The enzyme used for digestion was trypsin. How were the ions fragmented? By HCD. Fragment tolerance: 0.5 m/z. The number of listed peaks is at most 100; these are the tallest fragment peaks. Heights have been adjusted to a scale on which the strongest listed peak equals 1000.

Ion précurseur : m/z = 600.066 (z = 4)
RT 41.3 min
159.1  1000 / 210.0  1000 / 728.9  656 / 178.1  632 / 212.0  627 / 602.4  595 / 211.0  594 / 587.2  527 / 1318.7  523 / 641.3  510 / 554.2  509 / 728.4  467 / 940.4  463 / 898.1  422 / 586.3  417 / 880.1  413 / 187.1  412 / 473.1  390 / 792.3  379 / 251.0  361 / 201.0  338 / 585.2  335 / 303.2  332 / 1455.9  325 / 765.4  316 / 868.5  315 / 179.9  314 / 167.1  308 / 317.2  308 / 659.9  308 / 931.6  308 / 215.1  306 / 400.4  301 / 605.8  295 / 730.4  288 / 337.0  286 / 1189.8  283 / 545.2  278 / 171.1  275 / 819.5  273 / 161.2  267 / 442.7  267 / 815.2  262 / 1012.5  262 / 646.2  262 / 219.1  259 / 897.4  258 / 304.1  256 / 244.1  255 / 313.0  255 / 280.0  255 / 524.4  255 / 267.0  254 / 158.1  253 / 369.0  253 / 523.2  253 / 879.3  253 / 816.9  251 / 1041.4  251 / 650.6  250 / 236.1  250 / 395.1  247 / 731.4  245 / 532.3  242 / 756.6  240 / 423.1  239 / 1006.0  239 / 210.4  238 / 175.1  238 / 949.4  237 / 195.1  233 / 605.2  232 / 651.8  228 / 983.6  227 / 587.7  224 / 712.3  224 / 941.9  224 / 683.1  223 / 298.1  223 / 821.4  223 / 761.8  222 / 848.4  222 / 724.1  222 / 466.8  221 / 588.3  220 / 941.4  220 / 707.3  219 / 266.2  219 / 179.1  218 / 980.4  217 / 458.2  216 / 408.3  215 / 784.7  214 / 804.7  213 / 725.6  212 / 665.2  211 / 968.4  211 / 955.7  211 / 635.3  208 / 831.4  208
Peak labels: [(175.1, "y1 +R"), (303.2, "y3 +GA"), (400.4, "y4 +P"), (554.2, "y6 +PG"), (819.5, "y8 +HK"), (587.2, "y12++"), (651.8, "y13++ +Q"), (792.3, "y16++ +PAL"), (879.3, "y18++ +SS"), (586.3, "y18+++"), (244.1, "b3 +SGV"), (641.3, "b6 +LFH"), (728.4, "b7 +S"), (408.3, "b8++ +S"), (983.6, "b10 +PA"), (158.1, "y1-NH3")]
Best match: SGVLFHSSPALQPAADHKPGPGAR
Confidence: 98%
Modifications: none
Chemical formula: C106H165N33O31
Monoisotopic mass: 2396.2349 Da
Share of listed intensity explained: 17%
Bonds covered: 12 of 23
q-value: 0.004
Observed mass: 2396.235 Da
Specificity: one end was not made by the enzyme